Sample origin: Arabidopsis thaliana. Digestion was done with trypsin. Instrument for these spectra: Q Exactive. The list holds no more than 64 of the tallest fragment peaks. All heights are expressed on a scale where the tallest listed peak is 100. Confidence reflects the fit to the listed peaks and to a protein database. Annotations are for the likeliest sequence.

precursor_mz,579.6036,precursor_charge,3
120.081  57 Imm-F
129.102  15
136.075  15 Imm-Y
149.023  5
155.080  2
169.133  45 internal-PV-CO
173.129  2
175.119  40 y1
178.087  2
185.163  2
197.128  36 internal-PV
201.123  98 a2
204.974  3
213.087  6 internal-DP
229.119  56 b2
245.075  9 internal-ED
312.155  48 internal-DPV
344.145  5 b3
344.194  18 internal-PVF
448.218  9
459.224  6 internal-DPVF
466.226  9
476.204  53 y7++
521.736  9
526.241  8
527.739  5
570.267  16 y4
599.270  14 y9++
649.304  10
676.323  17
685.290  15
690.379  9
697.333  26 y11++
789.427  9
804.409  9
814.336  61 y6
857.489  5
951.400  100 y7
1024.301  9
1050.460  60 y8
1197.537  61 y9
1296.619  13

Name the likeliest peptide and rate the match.
VEDPVFVHEDTYMR
Assignment confidence: almost certain
Next best: nothing close

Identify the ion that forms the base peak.
That peak, m/z 951.400, is y7: the last 7 residues (HEDTYMR), charge 1+.

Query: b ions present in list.
b2 and b3.

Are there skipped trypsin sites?
Count: 0.

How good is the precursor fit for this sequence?
Against the calculated m/z of 579.6031, the error is +0.8 ppm.